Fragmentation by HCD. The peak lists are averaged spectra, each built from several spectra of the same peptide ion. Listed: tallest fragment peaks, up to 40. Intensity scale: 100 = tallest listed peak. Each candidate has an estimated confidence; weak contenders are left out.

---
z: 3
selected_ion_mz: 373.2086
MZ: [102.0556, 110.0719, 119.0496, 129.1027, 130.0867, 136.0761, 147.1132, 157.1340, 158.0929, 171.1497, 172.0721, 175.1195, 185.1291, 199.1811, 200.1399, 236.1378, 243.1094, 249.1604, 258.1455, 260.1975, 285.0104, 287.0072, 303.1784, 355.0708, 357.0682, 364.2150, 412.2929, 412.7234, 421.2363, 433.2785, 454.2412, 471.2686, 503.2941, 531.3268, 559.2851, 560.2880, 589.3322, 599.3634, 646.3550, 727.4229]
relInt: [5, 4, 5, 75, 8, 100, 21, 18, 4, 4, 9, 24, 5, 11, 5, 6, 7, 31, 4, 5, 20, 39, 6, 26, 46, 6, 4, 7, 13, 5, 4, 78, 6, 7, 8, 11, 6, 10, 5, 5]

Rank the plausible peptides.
{"YLNGAKPAGAR": "99%"}

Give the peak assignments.
136.0761 Y immonium, 158.0929 y1-NH3+, 172.0721 internal NG, 175.1195 y1+, 200.1399 internal AK, 236.1378 y5++, 243.1094 internal NGA, 249.1604 a2+, 303.1784 y3+, 364.2150 y8++, 412.7234 y9-NH3++, 421.2363 y9++, 454.2412 y5-NH3+, 471.2686 y5+, 599.3634 y6+, 727.4229 y8+

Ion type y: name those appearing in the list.
y1, y3, y5, y6, y8 and y9.

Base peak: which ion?
m/z 136.0761 is labelled Y immonium, which refers to the immonium ion of tyrosine.